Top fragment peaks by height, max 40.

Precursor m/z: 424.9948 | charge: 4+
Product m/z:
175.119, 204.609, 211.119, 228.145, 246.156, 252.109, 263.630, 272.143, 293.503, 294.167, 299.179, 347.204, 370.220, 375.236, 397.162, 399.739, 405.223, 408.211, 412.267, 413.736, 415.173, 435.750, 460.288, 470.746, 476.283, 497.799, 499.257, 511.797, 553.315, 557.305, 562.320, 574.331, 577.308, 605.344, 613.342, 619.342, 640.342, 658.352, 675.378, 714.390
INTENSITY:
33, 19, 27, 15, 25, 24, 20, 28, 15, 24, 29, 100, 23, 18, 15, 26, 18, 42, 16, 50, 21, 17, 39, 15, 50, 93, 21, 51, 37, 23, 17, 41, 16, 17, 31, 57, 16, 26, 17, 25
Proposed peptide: ARQQVRSPVTNIART (almost certain)
Elemental formula: C70H125N27O22 | Mass error: +0.5 ppm | Explained intensity: 45% | Bond coverage: 7 of 14 | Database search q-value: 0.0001 | Precursor neutral mass: 1695.950 Da
Identified fragments:
ion	m/z
y3	347.204
y4	460.288
y5	574.331
y6	675.378
b2	228.145
b6^2	370.220
b7^2	413.736
b9^2	511.797
b10^2	562.320
b11^2	619.342
y5-NH3	557.305
y6-NH3	658.352
b2-NH3	211.119
b7-NH3^2	405.223
b10-H2O^2	553.315

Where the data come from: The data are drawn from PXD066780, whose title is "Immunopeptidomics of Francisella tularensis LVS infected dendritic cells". No protease digestion was performed before the peptides were measured. Spectra were acquired on Q Exactive.